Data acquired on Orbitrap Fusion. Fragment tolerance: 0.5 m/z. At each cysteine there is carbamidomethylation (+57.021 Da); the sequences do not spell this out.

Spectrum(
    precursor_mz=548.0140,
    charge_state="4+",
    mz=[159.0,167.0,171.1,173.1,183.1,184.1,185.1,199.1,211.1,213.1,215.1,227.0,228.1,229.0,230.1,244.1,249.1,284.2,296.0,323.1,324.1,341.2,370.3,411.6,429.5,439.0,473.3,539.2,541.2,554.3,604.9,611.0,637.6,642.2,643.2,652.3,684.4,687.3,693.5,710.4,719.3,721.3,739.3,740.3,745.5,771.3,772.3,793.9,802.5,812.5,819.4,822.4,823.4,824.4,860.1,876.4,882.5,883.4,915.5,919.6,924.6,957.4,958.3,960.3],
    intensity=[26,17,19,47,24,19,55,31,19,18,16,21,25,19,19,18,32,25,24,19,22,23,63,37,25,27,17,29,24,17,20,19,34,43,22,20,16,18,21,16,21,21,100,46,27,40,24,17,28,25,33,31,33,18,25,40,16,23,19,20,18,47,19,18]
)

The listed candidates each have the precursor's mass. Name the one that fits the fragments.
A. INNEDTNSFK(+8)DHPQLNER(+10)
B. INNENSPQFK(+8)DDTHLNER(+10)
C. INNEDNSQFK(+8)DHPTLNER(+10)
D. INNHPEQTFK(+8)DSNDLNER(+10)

The peptide is INNEDNSQFK(+8)DHPTLNER(+10) (C). The matched b and y ions number 8 for A, 9 for B, 15 for C and 9 for D.

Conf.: high, 99%
Marked peaks: 739.3: y6, 370.3: y6++, 185.1: y1, 740.3: y6 isotope, 642.2: y5, 876.4: y7, 637.6: y10++, 802.5: y13++, 745.5: y12++, 860.1: y14++, 228.1: b2, 541.2: y4, 643.2: y5 isotope, 721.3: y6-H2O, 924.6: y15++